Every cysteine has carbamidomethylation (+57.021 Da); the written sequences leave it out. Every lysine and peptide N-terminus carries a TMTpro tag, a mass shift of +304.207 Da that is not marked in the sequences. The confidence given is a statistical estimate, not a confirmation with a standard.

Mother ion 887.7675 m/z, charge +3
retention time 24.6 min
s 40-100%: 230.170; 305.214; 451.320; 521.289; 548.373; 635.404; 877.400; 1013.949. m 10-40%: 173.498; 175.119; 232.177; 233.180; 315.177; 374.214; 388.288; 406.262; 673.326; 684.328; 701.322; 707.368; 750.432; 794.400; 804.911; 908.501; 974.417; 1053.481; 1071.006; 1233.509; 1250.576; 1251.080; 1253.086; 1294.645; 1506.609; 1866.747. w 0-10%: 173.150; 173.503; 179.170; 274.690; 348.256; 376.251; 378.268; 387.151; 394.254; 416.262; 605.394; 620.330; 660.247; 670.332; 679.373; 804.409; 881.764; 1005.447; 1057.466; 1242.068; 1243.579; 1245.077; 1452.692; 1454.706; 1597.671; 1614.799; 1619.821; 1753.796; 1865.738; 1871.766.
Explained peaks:
m/z 521.289: b2
m/z 635.404: y3
m/z 548.373: y2
m/z 1013.949: b17++
m/z 451.320: y1
m/z 877.400: b14++
m/z 305.214: whole tag
m/z 1053.481: b7
m/z 804.911: y13++
m/z 406.262: b1
m/z 1071.006: y18++
m/z 908.501: y6
m/z 707.368: b3
m/z 684.328: b10++
m/z 794.400: b4
m/z 750.432: y4
m/z 1294.645: y10
m/z 315.177: ASR internal
m/z 387.151: PSSD internal
m/z 679.373: a3
m/z 274.690: y2++
m/z 881.764: precursor-H2O+++
m/z 378.268: a1
m/z 1057.466: b18++
m/z 1753.796: b14
First choice: TDWSSGDASRPSSDSADSPK
ID confidence: very strong, 99%
Mods: only the fixed ones
Elemental formula: C98[13C]14H175N27[15N]4O43
Theoretical neutral mass: 2660.2811 Da
Bonds covered: 11 of 19
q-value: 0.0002
Protein match: Rho guanine nucleotide exchange factor 12 (Arhgef12, Q5BMA6)
Observed mass: 2660.281 Da

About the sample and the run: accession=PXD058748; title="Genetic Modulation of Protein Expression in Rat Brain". The sample originates from Rattus norvegicus. Experimental condition: material: whole brain. Protein cleavage by trypsin. For these measurements the instrument was Orbitrap Fusion and fragmentation was done by HCD.